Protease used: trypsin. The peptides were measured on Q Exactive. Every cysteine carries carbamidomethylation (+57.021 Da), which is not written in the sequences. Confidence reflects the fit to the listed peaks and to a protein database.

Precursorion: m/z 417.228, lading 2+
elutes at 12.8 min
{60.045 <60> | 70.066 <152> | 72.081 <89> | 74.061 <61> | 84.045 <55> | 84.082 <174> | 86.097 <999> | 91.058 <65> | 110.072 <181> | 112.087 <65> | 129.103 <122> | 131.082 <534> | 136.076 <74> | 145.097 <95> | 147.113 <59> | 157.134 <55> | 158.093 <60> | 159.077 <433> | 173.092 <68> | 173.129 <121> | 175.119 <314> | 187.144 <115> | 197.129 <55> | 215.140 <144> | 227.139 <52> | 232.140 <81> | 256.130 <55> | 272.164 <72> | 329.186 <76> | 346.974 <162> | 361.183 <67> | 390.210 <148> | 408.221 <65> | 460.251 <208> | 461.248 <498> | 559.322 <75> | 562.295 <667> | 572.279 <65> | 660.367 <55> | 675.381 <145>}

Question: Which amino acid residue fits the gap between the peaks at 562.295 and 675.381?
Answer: The two peaks differ by 113.086; this matches leucine or isoleucine (L/I), residue mass 113.084.

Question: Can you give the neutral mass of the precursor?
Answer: 832.441 Da, calculated as (m/z − 1.00728) × 2.

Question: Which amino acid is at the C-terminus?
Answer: Arginine, R.

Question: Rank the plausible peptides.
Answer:
#1 SALTATNR (99%)

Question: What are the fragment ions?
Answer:
* 86.097 = L/I immonium
* 562.295 = y5
* 131.082 = a2
* 461.248 = y4
* 159.077 = b2
* 175.119 = y1
* 390.210 = y3
* 675.381 = y6
* 215.140 = internal LT
* 187.144 = internal LT-CO
* 145.097 = internal TA-CO
* 329.186 = y6-H2O²⁺
* 272.164 = b3
* 173.092 = internal TA
* 408.221 = prec-H2O²⁺
* 112.087 = R-NH3 immonium
* 74.061 = T immonium
* 60.045 = a1
* 158.093 = y1-NH3
* 197.129 = internal LT-H2O

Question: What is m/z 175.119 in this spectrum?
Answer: m/z: 175.119 | Ion: y1 | Description: the last residue (R), charge 1+

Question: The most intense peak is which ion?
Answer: The ion at m/z 86.097 is L/I immonium, corresponding to the immonium ion of leucine or isoleucine.

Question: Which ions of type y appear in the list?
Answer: y1, y3, y4, y5 and y6.

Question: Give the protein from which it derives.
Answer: Peptidase M48 domain-containing protein (FRAAL3843, Q0RJ28), residues 208 to 215.